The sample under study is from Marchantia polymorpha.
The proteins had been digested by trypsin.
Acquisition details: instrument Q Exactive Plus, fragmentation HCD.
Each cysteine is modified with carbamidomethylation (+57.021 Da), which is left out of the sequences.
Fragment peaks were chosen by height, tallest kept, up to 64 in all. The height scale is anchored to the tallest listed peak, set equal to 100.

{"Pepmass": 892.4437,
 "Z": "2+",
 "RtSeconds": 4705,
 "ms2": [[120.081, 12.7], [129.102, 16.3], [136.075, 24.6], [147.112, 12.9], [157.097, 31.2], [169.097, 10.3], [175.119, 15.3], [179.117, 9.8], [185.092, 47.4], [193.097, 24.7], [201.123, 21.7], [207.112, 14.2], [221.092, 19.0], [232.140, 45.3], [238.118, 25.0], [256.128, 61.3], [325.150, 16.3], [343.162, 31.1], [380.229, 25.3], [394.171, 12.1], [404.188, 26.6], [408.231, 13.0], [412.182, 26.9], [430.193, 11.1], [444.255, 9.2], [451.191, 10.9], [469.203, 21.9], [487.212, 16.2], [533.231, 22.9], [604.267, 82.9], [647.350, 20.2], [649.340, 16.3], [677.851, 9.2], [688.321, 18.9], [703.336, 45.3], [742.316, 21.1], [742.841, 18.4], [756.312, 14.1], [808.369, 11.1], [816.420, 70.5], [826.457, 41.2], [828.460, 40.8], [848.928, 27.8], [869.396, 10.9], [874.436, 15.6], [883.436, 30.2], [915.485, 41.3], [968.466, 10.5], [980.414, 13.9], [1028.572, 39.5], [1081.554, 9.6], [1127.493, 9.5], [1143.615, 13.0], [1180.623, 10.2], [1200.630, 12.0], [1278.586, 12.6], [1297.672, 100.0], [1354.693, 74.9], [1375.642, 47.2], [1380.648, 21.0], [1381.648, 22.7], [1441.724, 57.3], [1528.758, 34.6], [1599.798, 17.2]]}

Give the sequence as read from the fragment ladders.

A neutral mass of 1782.873 Da follows from the precursor at m/z 892.4437 with charge 2+.

y series (read from the C-terminus; start 19.018, water plus a proton):
y1 175.119: +156.101 = R
y2 232.140: +57.021 = G
y4 404.188: +172.048 = a gap, perhaps D + G
y5 533.231: +129.043 = E
y6 604.267: +71.036 = A
y7 703.336: +99.069 = V
y8 816.420: +113.084 = L/I
y9 915.485: +99.065 = V
y10 1028.572: +113.087 = L/I
y12 1200.630: +172.058 = a gap, perhaps D + G
y13 1297.672: +97.042 = P
y14 1354.693: +57.021 = G
y15 1441.724: +87.031 = S
y16 1528.758: +87.034 = S
y17 1599.798: +71.040 = A
Gap between the last y ion and the whole peptide (MH+): 184.08 = a gap, perhaps P + S

Starting from a proton (1.007), the b series reads from the N-terminus:
b2 185.092: +184.085 = a gap, perhaps P + S
b3 256.128: +71.036 = A
b4 343.162: +87.034 = S
b5 430.193: +87.031 = S
b6 487.212: +57.019 = G
b? 756.312: +269.100 = a stretch of undetermined residues
b? 869.396: +113.084 = L/I
b? 968.466: +99.070 = V
b? 1081.554: +113.088 = L/I
b? 1180.623: +99.069 = V

Partial sequence: <184.085>ASSGP<172.058>LVLVAE<172.048>GR. L = Leu or Ile.

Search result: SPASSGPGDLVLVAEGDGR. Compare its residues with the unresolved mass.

- SP: calculated 184.085, observed 184.085
- GD: calculated 172.048, observed 172.058
- GD: calculated 172.048, observed 172.048
Total: 1782.875 Da calculated, 1782.873 Da from the precursor.

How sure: near certain, 99%
What each peak is: 157.097 (a2); 169.097 (internal PA); 175.119 (y1); 185.092 (b2); 232.140 (y2); 238.118 (b3-H2O); 256.128 (b3); 325.150 (b4-H2O); 343.162 (b4); 404.188 (y4); 412.182 (b5-H2O); 430.193 (b5); 469.203 (b6-H2O); 487.212 (b6); 533.231 (y5); 604.267 (y6); 649.340 (y13++); 677.851 (y14++); 703.336 (y7); 756.312 (b9); 816.420 (y8); 848.928 (y18++); 869.396 (b10); 883.436 (precursor-H2O++); 915.485 (y9); 968.466 (b11); 1028.572 (y10); 1081.554 (b12); 1180.623 (b13); 1200.630 (y12); 1297.672 (y13); 1354.693 (y14); 1441.724 (y15); 1528.758 (y16); 1599.798 (y17)